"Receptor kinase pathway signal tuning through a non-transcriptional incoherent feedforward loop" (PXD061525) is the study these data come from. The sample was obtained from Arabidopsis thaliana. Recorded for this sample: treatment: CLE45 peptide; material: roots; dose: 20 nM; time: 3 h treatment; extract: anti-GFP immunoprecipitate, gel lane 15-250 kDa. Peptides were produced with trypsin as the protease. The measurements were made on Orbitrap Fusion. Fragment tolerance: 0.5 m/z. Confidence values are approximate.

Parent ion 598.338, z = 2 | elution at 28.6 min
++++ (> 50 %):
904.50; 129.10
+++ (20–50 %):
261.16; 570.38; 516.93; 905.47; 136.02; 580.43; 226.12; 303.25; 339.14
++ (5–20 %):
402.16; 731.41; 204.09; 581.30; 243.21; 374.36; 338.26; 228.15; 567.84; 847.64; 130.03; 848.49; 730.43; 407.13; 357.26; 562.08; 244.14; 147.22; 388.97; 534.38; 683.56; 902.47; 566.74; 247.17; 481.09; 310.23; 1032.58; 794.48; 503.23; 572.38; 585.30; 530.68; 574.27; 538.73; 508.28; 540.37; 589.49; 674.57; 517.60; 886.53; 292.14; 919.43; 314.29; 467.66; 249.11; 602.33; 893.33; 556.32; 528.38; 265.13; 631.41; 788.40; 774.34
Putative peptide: YKGGSSTLVVGK, 0.99
Elemental formula: C53H90N14O17; Calculated mass: 1194.6608 Da; Intensity explained: 39%; Bonds covered: 8 of 11; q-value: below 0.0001; Organism: Arabidopsis thaliana; Residues the ladder does not order: G4-S6, T7-L8
Fragment matches: 129.10 -> y(1)-18, 147.22 -> y(1), 204.09 -> y(2), 292.14 -> b(2), 303.25 -> y(3), 402.16 -> y(4), 580.43 -> b(6), 589.49 -> p-18^2, 794.48 -> b(8), 847.64 -> y(9), 886.53 -> y(10)-18, 893.33 -> b(9), 904.50 -> y(10), 905.47 -> y(10) M+1, 1032.58 -> y(11)